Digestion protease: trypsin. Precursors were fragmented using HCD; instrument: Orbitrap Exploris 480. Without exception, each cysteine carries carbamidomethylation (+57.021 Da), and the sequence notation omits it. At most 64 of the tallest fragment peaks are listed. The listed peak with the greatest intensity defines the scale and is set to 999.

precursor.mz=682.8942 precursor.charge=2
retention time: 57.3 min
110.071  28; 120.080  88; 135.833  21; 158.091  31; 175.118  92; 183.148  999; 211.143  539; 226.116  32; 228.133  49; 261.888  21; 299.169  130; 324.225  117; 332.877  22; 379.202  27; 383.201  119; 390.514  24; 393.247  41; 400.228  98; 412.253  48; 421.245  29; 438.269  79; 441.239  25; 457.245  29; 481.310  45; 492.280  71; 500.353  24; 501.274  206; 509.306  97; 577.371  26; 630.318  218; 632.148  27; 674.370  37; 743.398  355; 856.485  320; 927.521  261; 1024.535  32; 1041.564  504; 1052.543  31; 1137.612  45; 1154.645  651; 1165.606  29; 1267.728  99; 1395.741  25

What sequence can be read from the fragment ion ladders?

For the precursor at m/z 682.8942 in charge state 2+, the neutral mass is 1363.774 Da.

y series, C-terminal end first, starting from the mass of water plus a proton (19.018):
y1 175.118: +156.100 = R
y3 400.228: +225.110 = maybe P + Q; order not shown
y4 501.274: +101.046 = T
y5 630.318: +129.044 = E
y6 743.398: +113.080 = L/I
y7 856.485: +113.087 = L/I
y8 927.521: +71.036 = A
y9 1041.564: +114.043 = N
y10 1154.645: +113.081 = L/I
y11 1267.728: +113.083 = L/I
From the last y ion to the whole peptide (MH+): 97.05 = P

b series (read from the N-terminus; start 1.007, a proton):
b2 211.143: +210.136 = maybe L/I + P; order not shown
b3 324.225: +113.082 = L/I
b4 438.269: +114.044 = N
b5 509.306: +71.037 = A

The steps fix PLLNALLET{225.110}R, where a mass stands for residues that they leave open. L is written for L/I.

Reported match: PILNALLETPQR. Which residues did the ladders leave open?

PQ weighs 225.111, for the gap of 225.110.
Whole peptide: calculated 1363.782 Da, measured 1363.774.

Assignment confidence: 99%
Ion assignments: 158.091 y1-NH3 | 175.118 y1 | 183.148 a2 | 211.143 b2 | 226.116 PQ internal | 228.133 LN internal | 299.169 LNA internal | 324.225 b3 | 383.201 y3-NH3 | 400.228 y3 | 412.253 ILNA internal | 421.245 b4-NH3 | 438.269 b4 | 481.310 a5 | 492.280 b5-NH3 | 501.274 y4 | 509.306 b5 | 630.318 y5 | 743.398 y6 | 856.485 y7 | 927.521 y8 | 1024.535 y9-NH3 | 1041.564 y9 | 1137.612 y10-NH3 | 1154.645 y10 | 1267.728 y11